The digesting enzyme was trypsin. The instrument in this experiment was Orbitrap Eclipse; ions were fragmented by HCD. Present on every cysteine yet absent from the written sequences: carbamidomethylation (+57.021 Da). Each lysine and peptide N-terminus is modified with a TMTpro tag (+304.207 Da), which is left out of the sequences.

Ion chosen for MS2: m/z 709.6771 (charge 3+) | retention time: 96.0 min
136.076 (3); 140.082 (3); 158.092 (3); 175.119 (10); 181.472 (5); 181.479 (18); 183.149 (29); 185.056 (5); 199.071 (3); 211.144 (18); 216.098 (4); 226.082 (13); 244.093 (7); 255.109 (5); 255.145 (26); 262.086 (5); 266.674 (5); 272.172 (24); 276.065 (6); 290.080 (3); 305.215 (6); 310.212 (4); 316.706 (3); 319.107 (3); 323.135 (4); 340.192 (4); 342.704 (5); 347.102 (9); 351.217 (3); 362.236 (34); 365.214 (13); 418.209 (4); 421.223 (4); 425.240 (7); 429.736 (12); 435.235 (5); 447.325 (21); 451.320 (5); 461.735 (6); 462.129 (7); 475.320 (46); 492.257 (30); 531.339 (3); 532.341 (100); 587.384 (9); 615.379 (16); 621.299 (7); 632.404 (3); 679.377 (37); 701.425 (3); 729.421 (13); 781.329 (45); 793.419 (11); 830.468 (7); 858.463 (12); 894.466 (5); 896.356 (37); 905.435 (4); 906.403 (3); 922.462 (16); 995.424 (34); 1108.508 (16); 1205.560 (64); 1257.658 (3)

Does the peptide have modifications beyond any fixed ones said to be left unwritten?
Yes, it carries oxidation on M4.

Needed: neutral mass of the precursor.
In daltons, 2126.009, from (m/z − 1.00728) × 3.

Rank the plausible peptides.
GIGM(ox)NEPLVDCEGYPR
P(correct): 0.99
Competing matches: none found

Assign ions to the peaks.
175.119  y1
272.172  y2
435.235  y3
492.257  y4
621.299  y5
781.329  y6
896.356  y7
995.424  y8
1108.508  y9
1205.560  y10
362.236  b1
475.320  b2
532.341  b3
679.377  b4
793.419  b5
922.462  b6
158.092  y1-17
255.145  y2-17
418.209  y3-17
615.379  b4-64
729.421  b5-64
858.463  b6-64
905.435  b6-17
447.325  a2
894.466  a6
183.149  internal-PL-28
211.144  internal-PL
216.098  internal-NE-28
226.082  internal-NE-18
244.093  internal-NE
262.086  internal-M(ox)N
276.065  internal-DC
290.080  internal-CE
310.212  internal-PLV
319.107  internal-GM(ox)N
347.102  internal-CEG
425.240  internal-PLVD
462.129  internal-DCEG
136.076  Y immonium
305.215  intact tag

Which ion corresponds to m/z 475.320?
The m/z 475.320 peak is b2, meaning the first 2 residues (GI), charge 1+.

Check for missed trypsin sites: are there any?
Zero missed sites.

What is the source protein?
26S proteasome non-ATPase regulatory subunit 9 (PSMD9, O00233, Homo sapiens), residues 49 to 64; the same sequence is also encoded elsewhere (other genes: 1).

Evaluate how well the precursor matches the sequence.
Theory gives m/z 709.6772; the error is then -0.1 ppm.